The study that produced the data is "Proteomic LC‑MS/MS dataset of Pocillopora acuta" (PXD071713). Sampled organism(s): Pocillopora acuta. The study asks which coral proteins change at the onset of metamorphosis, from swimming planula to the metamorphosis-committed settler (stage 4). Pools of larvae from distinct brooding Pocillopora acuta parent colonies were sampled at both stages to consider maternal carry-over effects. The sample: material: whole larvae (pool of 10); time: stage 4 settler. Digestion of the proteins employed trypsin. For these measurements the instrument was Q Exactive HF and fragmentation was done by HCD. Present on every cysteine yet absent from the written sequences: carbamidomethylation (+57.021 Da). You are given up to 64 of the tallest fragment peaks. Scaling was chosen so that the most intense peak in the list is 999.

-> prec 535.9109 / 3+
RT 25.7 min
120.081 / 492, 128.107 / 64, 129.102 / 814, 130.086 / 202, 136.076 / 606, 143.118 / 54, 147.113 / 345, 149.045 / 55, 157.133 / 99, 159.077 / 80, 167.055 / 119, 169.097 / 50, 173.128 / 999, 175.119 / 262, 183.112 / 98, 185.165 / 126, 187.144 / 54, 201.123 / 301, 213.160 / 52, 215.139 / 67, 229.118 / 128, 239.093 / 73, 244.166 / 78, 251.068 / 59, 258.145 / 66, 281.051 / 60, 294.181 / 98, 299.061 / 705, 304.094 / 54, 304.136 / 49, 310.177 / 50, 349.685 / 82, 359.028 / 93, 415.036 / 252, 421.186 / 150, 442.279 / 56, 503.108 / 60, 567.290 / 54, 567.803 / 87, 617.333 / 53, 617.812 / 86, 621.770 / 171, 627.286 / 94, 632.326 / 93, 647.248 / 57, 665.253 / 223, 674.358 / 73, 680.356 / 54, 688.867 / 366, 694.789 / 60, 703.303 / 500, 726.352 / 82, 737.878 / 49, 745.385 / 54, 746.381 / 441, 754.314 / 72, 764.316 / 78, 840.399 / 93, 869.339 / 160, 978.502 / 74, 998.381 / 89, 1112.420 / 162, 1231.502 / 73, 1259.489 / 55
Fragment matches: 147.11 (y1 +K), 294.18 (y2 +F), 621.77 (y10^2), 703.30 (y11^2 +Y), 201.12 (b2 +SI), 129.10 (y1-18), 130.09 (y1-17), 694.79 (y11-17^2), 183.11 (b2-18), 173.13 (a2), 120.08 (F immonium), 136.08 (Y immonium)
Assignment: SIYGDRFDDENFK, probability 90%
Mods: none | Error: +0.1 ppm | Neutral mass: 1604.711 Da | Residues the ladder does not order: S1-I2, G4-N11
Further peaks fit a co-eluting peptide: FLHDNVNVEDMDR (3+), giving 175.12 (y1), 421.19 (y3), 627.29 (b5), 665.25 (y5), 726.35 (b6), 840.40 (b7)